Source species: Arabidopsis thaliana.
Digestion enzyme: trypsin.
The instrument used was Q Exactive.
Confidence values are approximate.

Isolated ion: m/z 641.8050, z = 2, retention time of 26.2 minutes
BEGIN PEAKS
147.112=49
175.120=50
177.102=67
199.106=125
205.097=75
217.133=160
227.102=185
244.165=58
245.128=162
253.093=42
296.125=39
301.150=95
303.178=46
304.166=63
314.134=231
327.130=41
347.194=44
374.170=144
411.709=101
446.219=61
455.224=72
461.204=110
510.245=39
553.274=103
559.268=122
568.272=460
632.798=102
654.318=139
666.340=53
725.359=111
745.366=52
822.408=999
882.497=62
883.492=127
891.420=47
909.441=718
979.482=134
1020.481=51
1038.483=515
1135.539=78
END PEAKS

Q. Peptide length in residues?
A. Residues: 12.

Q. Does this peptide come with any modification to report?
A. Negative.

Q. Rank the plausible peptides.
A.
1. FPESPATSYAGR (near certain)

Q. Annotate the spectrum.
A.
* 175.120 = y1
* 303.178 = y3
* 553.274 = y5
* 654.318 = y6
* 725.359 = y7
* 822.408 = y8
* 411.709 = y8++
* 909.441 = y9
* 455.224 = y9++
* 1038.483 = y10
* 1135.539 = y11
* 568.272 = y11++
* 245.128 = b2
* 374.170 = b3
* 461.204 = b4
* 446.219 = y9-H2O++
* 1020.481 = y10-H2O
* 559.268 = y11-H2O++
* 217.133 = a2
* 632.798 = p-H2O++
* 199.106 = internal PE-CO
* 227.102 = internal PE
* 296.125 = internal PES-H2O
* 314.134 = internal PES

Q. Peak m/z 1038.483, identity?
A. The identity of the m/z 1038.483 peak is y10: the last 10 residues (ESPATSYAGR), charge 1+.

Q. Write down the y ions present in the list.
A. y1, y3, y5, y6, y7, y8, y9, y10 and y11.

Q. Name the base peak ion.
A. That peak, m/z 822.408, is y8: the last 8 residues (PATSYAGR), charge 1+.

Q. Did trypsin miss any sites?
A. Zero missed sites.